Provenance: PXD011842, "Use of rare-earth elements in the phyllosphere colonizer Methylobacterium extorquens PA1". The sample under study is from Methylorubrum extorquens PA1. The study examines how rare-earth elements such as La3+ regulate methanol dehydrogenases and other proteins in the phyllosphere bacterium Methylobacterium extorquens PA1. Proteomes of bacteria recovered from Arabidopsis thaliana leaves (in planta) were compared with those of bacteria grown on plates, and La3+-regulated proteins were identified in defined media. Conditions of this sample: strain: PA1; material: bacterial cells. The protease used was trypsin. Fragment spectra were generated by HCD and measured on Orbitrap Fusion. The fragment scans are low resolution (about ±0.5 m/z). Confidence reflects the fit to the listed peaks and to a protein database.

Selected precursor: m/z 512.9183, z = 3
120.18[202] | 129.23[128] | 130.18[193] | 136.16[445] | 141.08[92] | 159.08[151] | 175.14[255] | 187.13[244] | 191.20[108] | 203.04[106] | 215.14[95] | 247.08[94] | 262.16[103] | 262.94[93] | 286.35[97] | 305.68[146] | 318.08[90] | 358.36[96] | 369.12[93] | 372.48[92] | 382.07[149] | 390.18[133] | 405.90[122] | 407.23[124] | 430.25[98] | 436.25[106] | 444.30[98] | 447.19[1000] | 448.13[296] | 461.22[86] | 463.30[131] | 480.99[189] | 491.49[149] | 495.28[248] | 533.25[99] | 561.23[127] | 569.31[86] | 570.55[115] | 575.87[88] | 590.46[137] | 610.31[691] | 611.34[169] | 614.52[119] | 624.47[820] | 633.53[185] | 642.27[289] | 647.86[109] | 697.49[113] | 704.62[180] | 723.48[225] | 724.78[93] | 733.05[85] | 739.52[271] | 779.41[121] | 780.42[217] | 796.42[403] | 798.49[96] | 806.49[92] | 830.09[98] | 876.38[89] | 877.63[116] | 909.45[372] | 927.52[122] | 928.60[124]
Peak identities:
136.16 Imm-Y
159.08 a2
175.14 y1
187.13 b2
262.16 y2
305.68 y5(2+)
390.18 y3
430.25 y4-NH3
447.19 y4
448.13 y4 iso1
495.28 b5-H2O
569.31 y10(2+)
610.31 y5
611.34 y5 iso1
642.27 b6
704.62 y13(2+)
780.42 b8-H2O
796.42 y7
798.49 b8
909.45 b9-H2O
927.52 b9
Top candidate: EGGRLEVGEYGQSR (99%)
Modifications: none; Molecular formula: C63H101N21O24; Monoisotopic mass: 1535.7328 Da; Error: +0.2 ppm; Bonds covered: 11 of 13; Precursor neutral mass: 1535.733 Da; Residues whose order the peaks leave open: G3-R4, L5-E6